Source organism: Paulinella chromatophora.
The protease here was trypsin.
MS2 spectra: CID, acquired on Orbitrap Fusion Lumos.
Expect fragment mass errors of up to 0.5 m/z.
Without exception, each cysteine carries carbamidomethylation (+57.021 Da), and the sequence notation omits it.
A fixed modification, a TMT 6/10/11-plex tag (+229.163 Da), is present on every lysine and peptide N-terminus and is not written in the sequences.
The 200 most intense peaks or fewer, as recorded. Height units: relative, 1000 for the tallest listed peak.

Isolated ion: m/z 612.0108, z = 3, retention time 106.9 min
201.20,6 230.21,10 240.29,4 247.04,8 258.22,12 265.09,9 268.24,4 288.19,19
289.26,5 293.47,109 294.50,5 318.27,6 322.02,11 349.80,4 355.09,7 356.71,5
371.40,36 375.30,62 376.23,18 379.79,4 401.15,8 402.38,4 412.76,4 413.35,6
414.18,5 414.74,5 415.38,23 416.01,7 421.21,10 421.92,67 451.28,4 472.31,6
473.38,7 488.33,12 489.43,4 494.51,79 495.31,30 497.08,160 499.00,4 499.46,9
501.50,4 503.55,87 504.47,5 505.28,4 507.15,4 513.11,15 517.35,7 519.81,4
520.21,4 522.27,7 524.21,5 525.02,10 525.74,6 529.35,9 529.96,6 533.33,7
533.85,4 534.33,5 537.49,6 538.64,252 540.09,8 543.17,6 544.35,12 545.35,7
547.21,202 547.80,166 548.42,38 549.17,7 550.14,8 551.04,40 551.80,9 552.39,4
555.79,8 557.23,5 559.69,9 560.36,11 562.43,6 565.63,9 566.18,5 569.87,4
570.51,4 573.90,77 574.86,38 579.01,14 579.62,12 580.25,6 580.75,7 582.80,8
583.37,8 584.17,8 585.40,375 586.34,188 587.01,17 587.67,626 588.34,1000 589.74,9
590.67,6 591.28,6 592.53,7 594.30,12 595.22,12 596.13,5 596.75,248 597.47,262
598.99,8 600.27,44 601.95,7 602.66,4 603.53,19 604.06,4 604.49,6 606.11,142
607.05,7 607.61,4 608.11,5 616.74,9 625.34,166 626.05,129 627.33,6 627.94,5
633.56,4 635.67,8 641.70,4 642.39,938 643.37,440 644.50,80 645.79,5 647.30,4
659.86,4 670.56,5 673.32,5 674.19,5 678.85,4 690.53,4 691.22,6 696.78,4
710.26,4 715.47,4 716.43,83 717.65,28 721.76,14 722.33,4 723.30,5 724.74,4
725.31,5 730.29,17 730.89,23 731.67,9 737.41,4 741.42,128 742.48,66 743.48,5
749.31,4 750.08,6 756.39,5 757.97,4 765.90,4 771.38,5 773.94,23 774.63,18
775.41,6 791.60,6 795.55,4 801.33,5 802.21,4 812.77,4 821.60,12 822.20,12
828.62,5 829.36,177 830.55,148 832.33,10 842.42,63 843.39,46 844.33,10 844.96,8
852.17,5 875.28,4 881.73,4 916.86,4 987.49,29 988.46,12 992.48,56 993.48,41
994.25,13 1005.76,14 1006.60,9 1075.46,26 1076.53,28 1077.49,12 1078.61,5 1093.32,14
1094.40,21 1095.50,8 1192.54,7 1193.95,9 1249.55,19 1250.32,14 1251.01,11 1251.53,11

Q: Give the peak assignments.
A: 375.30 y3, 585.40 y5, 293.47 y5++, 642.39 y6, 741.42 y7, 371.40 y7++, 842.42 y8, 421.92 y8++, 503.55 y9++, 716.43 b4, 829.36 b5, 992.48 b6, 547.21 b7++, 596.75 b8++, 730.89 b11++, 773.94 b12++, 987.49 y9-H2O, 587.67 b8-H2O++, 625.34 b9++ or y6-NH3, 606.11 p-H2O+++, 376.23 y3 iso1, 586.34 y5 iso1, 643.37 y6 iso1, 742.48 y7 iso1, 988.46 y9-H2O iso1, 993.48 b6 iso1

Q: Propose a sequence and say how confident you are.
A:
  ELDEIYTVGPISIR | 99%